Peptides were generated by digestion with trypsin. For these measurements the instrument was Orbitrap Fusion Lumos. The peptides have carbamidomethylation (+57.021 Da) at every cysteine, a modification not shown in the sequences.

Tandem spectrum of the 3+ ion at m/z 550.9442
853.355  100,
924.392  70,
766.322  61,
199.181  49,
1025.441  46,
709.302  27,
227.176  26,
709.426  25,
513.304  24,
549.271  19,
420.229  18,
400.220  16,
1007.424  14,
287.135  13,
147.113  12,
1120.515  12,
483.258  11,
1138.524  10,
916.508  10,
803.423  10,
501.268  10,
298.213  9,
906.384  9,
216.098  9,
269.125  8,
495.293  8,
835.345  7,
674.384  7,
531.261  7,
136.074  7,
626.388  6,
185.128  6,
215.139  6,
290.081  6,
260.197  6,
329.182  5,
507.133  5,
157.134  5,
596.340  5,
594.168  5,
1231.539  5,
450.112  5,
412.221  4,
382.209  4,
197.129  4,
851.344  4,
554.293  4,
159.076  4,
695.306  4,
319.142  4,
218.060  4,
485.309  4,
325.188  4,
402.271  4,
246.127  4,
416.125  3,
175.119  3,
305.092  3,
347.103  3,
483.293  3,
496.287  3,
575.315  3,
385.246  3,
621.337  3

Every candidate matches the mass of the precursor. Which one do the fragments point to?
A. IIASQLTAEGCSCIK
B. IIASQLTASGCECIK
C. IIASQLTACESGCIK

B fits best. Matched b and y ions stand at 12 for A, 15 for B and 12 for C.

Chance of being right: 99%
Peak labels:
- y1, 147.11
- int IA-CO, 157.13
- int AS, 159.08
- int IA, 185.13
- int LT-H2O, 197.13
- a2, 199.18
- int LT, 215.14
- int SQ, 216.10
- int GC, 218.06
- b2, 227.18
- y2, 260.20
- int ASQ-H2O, 269.13
- int ASQ, 287.14
- int CE, 290.08
- b3, 298.21
- int SGC, 305.09
- int SQL, 329.18
- int GCE, 347.10
- b4, 385.25
- int IASQ, 400.22
- y3, 420.23
- int CEC, 450.11
- a5, 485.31
- b5-H2O, 495.29
- int GCEC, 507.13
- b5, 513.30
- y4-H2O, 531.26
- y4, 549.27
- b6, 626.39
- y5, 709.30
- b7-H2O, 709.43
- y6, 766.32
- y7-H2O, 835.35
- y7, 853.36
- y8-H2O, 906.38
- y8, 924.39
- y9-H2O, 1007.42
- y9, 1025.44
- y10-H2O, 1120.52
- y10, 1138.52